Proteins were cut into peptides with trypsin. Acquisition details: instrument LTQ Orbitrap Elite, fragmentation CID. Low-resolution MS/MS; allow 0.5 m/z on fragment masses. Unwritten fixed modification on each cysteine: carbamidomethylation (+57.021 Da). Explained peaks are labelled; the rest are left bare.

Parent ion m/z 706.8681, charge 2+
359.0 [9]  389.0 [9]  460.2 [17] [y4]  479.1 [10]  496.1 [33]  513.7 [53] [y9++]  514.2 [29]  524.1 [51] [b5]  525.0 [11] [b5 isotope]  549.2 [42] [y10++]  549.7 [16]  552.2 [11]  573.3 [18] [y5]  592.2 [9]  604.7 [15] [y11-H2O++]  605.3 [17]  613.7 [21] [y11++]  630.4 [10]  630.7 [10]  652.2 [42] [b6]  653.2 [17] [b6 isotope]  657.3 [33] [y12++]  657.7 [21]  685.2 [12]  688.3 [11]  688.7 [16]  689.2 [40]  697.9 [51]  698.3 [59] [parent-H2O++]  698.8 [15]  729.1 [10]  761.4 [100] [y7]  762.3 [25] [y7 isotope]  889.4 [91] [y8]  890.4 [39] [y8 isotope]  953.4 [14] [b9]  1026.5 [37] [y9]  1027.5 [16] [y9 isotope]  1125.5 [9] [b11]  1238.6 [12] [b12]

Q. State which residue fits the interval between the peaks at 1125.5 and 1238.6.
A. With a residue mass of 113.1, leucine or isoleucine (L/I) matches the gap of 113.1.

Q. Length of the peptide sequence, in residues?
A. Its length is 13 residues.

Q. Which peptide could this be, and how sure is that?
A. VSEAHQGMLTAIR, 99%

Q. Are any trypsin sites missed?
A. It has none.